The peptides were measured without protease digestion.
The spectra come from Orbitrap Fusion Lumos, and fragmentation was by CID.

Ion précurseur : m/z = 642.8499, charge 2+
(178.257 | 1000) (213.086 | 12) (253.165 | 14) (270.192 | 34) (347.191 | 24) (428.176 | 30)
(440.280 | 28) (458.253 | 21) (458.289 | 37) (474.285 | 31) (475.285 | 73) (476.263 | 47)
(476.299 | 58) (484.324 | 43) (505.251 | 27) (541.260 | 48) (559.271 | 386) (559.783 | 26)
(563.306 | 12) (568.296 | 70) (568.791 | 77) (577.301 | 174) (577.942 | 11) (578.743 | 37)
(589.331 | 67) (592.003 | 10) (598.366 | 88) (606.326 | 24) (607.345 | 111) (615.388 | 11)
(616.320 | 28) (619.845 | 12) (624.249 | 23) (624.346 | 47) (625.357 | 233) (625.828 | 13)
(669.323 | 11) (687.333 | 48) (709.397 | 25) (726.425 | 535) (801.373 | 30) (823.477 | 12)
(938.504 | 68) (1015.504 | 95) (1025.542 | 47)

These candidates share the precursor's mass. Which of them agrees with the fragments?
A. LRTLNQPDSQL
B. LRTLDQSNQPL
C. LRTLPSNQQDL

A, peptide LRTLNQPDSQL.

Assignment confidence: 0.99
Peaks accounted for:
int PD	213.086
b2-NH3	253.165
b2	270.192
y3	347.191
int QPDS	428.176
b4	484.324
y5-H2O	541.260
y5	559.271
b10-H2O++	568.296
b10-NH3++	568.791
b10++	577.301
b5	598.366
y6-H2O	669.323
y6	687.333
b6-NH3	709.397
b6	726.425
y7	801.373
b7	823.477
b8	938.504
y9	1015.504
b9	1025.542